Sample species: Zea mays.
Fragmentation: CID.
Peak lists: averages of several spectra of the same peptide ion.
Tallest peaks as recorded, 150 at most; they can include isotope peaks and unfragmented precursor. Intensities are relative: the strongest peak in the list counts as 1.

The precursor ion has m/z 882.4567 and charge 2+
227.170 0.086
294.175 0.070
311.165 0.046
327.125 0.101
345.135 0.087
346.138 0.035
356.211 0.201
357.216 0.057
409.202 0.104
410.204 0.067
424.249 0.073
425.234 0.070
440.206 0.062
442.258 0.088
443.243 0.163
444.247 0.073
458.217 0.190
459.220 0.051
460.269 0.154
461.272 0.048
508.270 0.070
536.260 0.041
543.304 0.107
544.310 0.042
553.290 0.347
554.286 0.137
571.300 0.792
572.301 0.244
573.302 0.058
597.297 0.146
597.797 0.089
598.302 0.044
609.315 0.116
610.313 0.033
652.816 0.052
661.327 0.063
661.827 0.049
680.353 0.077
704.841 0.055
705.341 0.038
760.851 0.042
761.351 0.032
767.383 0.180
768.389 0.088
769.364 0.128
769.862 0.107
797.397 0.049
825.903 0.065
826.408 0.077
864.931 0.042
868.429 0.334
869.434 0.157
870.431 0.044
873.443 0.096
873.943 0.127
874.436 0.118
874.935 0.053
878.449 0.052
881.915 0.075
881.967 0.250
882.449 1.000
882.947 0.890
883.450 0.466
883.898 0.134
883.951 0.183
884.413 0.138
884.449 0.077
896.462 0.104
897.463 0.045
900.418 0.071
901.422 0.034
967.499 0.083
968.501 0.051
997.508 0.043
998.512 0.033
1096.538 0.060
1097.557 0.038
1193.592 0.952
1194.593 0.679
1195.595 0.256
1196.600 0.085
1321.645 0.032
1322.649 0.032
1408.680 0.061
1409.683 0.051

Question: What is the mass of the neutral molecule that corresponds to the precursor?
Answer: By the relation M = (m/z − 1.00728) × 2, M is 1762.899 Da.

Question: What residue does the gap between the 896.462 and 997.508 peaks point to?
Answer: Subtraction gives 101.046, which matches the residue mass of threonine (T) (101.048).

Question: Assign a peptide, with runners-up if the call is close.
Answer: ILESQPEVTSATVDFK, 99%

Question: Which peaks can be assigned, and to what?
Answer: 294.175 = y(2), 409.202 = y(3), 508.270 = y(4), 609.315 = y(5), 680.353 = y(6), 767.383 = y(7), 868.429 = y(8), 967.499 = y(9), 1096.538 = y(10), 1193.592 = y(11), 597.297 = y(11) 2+, 1321.645 = y(12), 661.327 = y(12) 2+, 1408.680 = y(13), 704.841 = y(13) 2+, 769.364 = y(14) 2+, 825.903 = y(15) 2+, 227.170 = b(2), 356.211 = b(3), 443.243 = b(4), 571.300 = b(5), 797.397 = b(7), 896.462 = b(8), 997.508 = b(9), 652.816 = y(12)-NH3 2+, 760.851 = y(14)-NH3 2+, 425.234 = b(4)-H2O, 553.290 = b(5)-H2O, 878.449 = b(8)-H2O, 543.304 = a(5), 873.443 = prec-H2O 2+, 882.449 = prec 2+, 327.125 = int ESQ-H2O, 345.135 = int ESQ, 458.217 = int LESQ, 346.138 = int ESQ iso1, 357.216 = b(3) iso1, 444.247 = b(4) iso1, 459.220 = int LESQ iso1, 544.310 = a(5) iso1, 554.286 = b(5)-H2O iso1, 572.301 = b(5) iso1, 573.302 = b(5) iso2, 597.797 = y(11) 2+ iso1, 598.302 = y(11) 2+ iso2, 610.313 = y(5) iso1, 661.827 = y(12) 2+ iso1, 705.341 = y(13) 2+ iso1, 761.351 = y(14)-NH3 2+ iso1, 768.389 = y(7) iso1, 769.862 = y(14) 2+ iso1, 826.408 = y(15) 2+ iso1, 869.434 = y(8) iso1, 870.431 = y(8) iso2, 873.943 = prec-H2O 2+ iso1, 874.436 = prec-H2O 2+ iso2, 874.935 = prec-H2O 2+ iso3, 882.947 = prec 2+ iso1, 883.450 = prec 2+ iso2, 883.951 = prec 2+ iso3, 897.463 = b(8) iso1, 968.501 = y(9) iso1, 998.512 = b(9) iso1, 1097.557 = y(10) iso1, 1194.593 = y(11) iso1, 1195.595 = y(11) iso2, 1196.600 = y(11) iso3, 1322.649 = y(12) iso1, 1409.683 = y(13) iso1